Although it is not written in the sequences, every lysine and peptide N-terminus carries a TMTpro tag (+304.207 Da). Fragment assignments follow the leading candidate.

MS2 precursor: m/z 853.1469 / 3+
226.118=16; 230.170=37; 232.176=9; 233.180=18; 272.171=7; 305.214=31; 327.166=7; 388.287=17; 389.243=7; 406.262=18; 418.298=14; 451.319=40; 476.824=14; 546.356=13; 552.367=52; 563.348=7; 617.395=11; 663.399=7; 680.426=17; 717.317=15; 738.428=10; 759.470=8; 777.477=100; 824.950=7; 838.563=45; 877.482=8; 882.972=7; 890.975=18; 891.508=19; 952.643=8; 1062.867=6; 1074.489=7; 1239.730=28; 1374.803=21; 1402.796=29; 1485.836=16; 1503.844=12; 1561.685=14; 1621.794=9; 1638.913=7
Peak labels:
y4 777.477
y2 552.367
b2 838.563
y1 451.319
intact tag 305.214
b6 1402.796
b5 1239.730
a6 1374.803
b9 2+ 890.975
b1 406.262
y3 680.426
b7-H2O 1485.836
int PQ 226.118
b7 1503.844
y4-H2O 759.470
y4 2+ 389.243
b4 2+ 563.348
y3-NH3 663.399
b8-H2O 2+ 824.950
int PQT 327.166
Proposed peptide: TKPW(+3.99)NYTYNPQTK [highly likely]
Modifications: oxidation to kynurenine on W4 | Cleavages seen: 10 of 12 | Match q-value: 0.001 | Protein: Glycogenin-1 (Gyg1, Q9R062) | Location: 217-229 | Protein's organism: Mus musculus

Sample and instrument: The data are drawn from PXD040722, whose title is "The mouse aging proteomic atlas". Organism: Mus musculus. Conditions of this sample: strain: C57BL/6J; genotype: wild type; mixed in run: ages 6, 15, 24 and 30 months. Protease for the digest: trypsin. The instrument was Orbitrap Fusion Lumos.